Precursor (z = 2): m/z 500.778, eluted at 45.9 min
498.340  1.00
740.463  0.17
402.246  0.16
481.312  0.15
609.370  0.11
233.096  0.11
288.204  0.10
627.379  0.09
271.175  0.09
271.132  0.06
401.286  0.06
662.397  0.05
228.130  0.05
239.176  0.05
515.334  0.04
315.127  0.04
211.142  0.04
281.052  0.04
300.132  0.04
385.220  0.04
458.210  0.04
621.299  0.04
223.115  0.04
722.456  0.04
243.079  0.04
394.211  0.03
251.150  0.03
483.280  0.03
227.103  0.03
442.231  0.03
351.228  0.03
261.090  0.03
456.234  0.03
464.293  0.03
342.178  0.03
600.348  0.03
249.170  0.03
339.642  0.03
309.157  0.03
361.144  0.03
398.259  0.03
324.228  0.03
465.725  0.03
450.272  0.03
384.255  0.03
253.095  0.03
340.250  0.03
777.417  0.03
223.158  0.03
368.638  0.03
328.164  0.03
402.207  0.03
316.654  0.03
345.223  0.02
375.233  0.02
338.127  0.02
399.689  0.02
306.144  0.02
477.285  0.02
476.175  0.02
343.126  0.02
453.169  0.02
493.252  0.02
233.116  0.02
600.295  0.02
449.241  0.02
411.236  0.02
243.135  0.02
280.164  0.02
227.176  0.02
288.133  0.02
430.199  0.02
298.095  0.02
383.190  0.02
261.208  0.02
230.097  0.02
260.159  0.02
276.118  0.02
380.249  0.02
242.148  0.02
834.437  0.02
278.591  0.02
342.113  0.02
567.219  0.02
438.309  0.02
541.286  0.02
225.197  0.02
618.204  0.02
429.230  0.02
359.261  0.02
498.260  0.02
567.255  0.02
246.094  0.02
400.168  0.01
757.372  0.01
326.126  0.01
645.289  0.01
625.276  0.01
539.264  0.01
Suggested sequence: EMLEPLLR
Confidence: 99%
Elemental formula: C44H77N11O13S
Intensity explained: 49%
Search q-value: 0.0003
Order taken from the database: E1-M2, L7-R8
Peak labels: 498.34 y4, 740.46 y6, 481.31 y4-NH3, 609.37 y5-H2O, 233.10 a2, 288.20 y2, 627.38 y5, 271.18 y2-NH3, 401.29 y3, 211.14 int PL, 722.46 y6-H2O, 243.08 b2-H2O, 227.10 int EP, 261.09 b2, 324.23 int PLL, 384.26 y3-NH3, 243.14 int LE, 227.18 int LL

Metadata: The sample under study is from Arabidopsis thaliana. Sample conditions: extract: IgG bead affinity purification, in-gel tryptic digest. The digest was prepared with trypsin. The experiment used maXis as its mass spectrometer.